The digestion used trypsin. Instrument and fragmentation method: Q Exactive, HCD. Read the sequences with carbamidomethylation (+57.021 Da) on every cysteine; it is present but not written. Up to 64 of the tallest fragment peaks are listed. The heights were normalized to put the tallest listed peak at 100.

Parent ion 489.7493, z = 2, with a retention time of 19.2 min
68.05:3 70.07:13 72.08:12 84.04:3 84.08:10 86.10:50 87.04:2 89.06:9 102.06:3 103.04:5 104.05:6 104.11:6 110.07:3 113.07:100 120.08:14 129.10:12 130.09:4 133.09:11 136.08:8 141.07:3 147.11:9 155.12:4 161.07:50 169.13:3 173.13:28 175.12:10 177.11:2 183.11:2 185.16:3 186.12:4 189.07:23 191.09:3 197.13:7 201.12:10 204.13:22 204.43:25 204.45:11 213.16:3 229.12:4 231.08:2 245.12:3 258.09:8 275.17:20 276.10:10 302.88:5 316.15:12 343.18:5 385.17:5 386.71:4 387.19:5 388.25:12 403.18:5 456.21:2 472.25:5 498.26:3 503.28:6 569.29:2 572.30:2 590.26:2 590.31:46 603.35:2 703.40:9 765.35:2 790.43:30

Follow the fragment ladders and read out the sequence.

Precursor record: m/z 489.7493 | charge 2+ | neutral mass 977.484 Da.

y ladder as read from the C-terminus, with water plus a proton (19.018) as the base:
y1 147.11: +128.09 = K
y2 204.13: +57.02 = G
y3 275.17: +71.04 = A
y4 388.25: +113.08 = L/I
y5 503.28: +115.03 = D
y6 590.31: +87.03 = S
y7 703.40: +113.09 = L/I
y8 790.43: +87.03 = S
Spacing between the final y ion and MH+: 188.06 = a gap, perhaps G + M, or S + T

Starting from a proton (1.007), the b series reads from the N-terminus:
b2 189.07: +188.06 = a gap, perhaps G + M, or S + T
b3 276.10: +87.03 = S

These steps get as far as <gap 188.06>SLSDLAGK, leaving the gaps open. Read L as L or I.

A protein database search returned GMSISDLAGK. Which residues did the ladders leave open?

188.06 = GM (calculated 188.062)
Calculated mass 977.485 Da; observed 977.484 Da.

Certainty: 99%
Identified fragments: a2 161.07, immonium L/I 86.10, y6 590.31, y8 790.43, internal SI-CO 173.13, b2 189.07, y2 204.13, y3 275.17, y4 388.25, y1-H2O 129.10, internal ISD 316.15, b3 276.10, immonium K-NH3 84.08, internal SI 201.12, y1 147.11, y7 703.40, b3-H2O 258.09, immonium M 104.05, y5 503.28, internal SDLA 387.19, internal SISD 403.18, internal DL 229.12, y8-H2O++ 386.71, y1-NH3 130.09, y2-H2O 186.12, y6-H2O 572.30, internal SI-H2O 183.11